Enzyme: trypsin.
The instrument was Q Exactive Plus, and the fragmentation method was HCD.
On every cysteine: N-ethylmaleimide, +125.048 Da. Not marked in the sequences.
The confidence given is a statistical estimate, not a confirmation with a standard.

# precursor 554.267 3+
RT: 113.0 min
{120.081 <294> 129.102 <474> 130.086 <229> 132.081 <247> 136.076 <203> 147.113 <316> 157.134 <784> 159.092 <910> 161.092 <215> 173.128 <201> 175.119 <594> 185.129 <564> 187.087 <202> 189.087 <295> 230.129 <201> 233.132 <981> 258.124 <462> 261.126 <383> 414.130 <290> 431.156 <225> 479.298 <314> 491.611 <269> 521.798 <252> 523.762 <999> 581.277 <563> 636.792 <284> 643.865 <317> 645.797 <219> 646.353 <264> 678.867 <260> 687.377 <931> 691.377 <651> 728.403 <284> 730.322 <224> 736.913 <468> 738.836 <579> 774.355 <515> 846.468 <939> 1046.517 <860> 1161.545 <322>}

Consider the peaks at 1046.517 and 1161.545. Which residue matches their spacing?
The match is aspartate (D): gap 115.028, residue mass 115.027.

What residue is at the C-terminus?
Lysine, K.

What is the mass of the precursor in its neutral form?
It comes to 1659.779 Da, via (m/z − 1.00728) × 3.

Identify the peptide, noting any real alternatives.
IAWEDPEEPDKGFK
Match probability: 99%
Not ruled out: nothing close

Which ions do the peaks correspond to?
147.113 (y1) | 479.298 (y4) | 691.377 (y6) | 1046.517 (y9) | 523.762 (y9²⁺) | 1161.545 (y10) | 581.277 (y10²⁺) | 645.797 (y11²⁺) | 738.836 (y12²⁺) | 774.355 (y13²⁺) | 185.129 (b2) | 129.102 (y1-H2O) | 130.086 (y1-NH3) | 636.792 (y11-H2O²⁺) | 730.322 (y12-NH3²⁺) | 157.134 (a2) | 230.129 (AW-CO internal) | 258.124 (AW internal) | 431.156 (WED internal) | 120.081 (F immonium) | 159.092 (W immonium)

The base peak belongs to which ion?
The annotation at m/z 523.762 is y9²⁺, which stands for the last 9 residues (PEEPDKGFK), charge 2+.

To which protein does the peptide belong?
Acetyl-CoA carboxylase, isoform A (Acc, A1Z784), residues 1867 to 1880.

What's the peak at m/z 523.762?
The peak at m/z 523.762 is the ion y9²⁺, which here means the last 9 residues (PEEPDKGFK), charge 2+.